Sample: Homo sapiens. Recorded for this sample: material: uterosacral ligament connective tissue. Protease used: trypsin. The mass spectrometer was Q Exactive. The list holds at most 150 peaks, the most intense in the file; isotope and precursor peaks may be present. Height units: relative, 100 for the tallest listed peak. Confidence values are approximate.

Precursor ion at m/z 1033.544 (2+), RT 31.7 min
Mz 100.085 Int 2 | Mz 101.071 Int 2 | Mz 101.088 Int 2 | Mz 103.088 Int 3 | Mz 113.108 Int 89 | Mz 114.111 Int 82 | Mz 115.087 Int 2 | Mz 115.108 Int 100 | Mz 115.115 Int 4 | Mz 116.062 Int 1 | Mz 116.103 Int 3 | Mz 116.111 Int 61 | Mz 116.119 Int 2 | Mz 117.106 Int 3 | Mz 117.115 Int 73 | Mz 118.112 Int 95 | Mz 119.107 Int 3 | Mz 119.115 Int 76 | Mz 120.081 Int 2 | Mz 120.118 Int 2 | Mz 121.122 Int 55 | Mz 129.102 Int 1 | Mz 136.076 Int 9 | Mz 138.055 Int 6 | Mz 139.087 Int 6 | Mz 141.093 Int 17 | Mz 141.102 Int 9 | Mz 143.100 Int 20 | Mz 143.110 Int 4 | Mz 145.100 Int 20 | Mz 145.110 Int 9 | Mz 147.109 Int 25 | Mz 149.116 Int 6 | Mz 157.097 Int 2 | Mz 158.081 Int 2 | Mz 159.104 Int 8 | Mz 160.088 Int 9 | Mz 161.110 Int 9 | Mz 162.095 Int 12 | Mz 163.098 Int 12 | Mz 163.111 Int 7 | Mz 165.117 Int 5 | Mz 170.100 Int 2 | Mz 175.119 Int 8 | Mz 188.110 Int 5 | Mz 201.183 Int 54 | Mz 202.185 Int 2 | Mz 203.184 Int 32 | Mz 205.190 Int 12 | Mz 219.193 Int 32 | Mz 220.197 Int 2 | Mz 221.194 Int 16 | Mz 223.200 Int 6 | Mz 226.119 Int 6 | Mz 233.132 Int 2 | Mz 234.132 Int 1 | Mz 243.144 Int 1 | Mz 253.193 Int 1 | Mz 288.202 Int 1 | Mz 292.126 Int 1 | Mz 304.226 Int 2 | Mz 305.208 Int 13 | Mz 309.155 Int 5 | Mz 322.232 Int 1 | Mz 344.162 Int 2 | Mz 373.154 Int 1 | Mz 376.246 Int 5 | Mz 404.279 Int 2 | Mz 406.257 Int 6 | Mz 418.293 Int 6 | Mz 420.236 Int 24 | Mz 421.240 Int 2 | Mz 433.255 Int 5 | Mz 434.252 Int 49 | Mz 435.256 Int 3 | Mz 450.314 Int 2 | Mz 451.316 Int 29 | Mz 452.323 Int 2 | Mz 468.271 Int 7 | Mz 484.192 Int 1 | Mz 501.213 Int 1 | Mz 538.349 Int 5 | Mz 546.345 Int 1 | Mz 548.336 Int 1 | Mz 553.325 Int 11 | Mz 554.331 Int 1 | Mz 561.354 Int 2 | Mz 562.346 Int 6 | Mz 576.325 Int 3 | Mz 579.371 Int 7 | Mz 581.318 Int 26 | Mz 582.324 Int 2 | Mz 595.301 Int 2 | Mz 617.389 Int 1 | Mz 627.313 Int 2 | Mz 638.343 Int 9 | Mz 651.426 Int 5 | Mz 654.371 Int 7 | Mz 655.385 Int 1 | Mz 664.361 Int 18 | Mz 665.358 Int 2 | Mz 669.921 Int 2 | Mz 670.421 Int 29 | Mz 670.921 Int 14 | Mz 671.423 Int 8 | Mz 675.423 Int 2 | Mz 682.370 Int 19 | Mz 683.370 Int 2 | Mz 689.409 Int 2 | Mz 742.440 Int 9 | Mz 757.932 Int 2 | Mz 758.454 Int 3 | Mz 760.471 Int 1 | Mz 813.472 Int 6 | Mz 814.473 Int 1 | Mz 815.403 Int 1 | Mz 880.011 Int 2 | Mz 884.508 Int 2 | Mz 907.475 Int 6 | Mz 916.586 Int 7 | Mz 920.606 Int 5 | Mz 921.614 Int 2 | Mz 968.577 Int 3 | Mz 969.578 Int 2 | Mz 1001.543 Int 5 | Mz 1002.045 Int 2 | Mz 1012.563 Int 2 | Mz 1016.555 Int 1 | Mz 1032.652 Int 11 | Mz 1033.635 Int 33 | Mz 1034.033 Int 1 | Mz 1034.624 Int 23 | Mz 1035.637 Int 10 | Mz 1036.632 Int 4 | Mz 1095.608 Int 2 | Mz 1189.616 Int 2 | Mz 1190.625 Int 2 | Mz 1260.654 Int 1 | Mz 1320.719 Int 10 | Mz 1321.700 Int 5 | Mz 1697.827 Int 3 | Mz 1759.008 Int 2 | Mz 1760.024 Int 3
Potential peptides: {"[+304.2054]-EFTPQM[+15.9949]QAAYQK[+304.2054]": 0.99}
Elemental formula: C78[13C]14H144N22[15N]2O27S
Monoisotopic mass: 2065.0764 Da
Bonds covered: 10 of 11
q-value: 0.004
Neutral mass: 2065.073 Da
Order taken from the database: P4-Q5
Ions assigned: 451.316 = y1 +K[+304.2054] | 579.371 = y2 +Q | 742.440 = y3 +Y | 813.472 = y4 +A | 884.508 = y5 +A | 1012.563 = y6 +Q | 434.252 = b1 +[+304.2054]-E | 581.318 = b2 +F | 682.370 = b3 +T | 907.475 = b5 +PQ | 562.346 = y2-NH3 | 1095.608 = y7-CH4SO | 1320.719 = y9-CH4SO | 664.361 = b3-H2O | 406.257 = a1 | 553.325 = a2 | 654.371 = a3 | 1001.543 = parent-CH4SO²⁺ | 373.154 = int(PQM[+15.9949]) | 101.071 = imm. Q | 136.076 = imm. Y | 305.208 = cleaved tag | 113.108 = reporter | 114.111 = reporter | 115.108 = reporter | 115.115 = reporter | 116.103 = reporter | 116.111 = reporter | 116.119 = reporter | 117.106 = reporter | 117.115 = reporter | 118.112 = reporter | 119.107 = reporter | 119.115 = reporter | 120.118 = reporter | 121.122 = reporter | 435.256 = b1 13C | 452.323 = y1 13C | 554.331 = a2 13C | 582.324 = b2 13C | 665.358 = b3-H2O 13C | 683.370 = b3 13C | 814.473 = y4 13C | 1002.045 = parent-CH4SO²⁺ 13C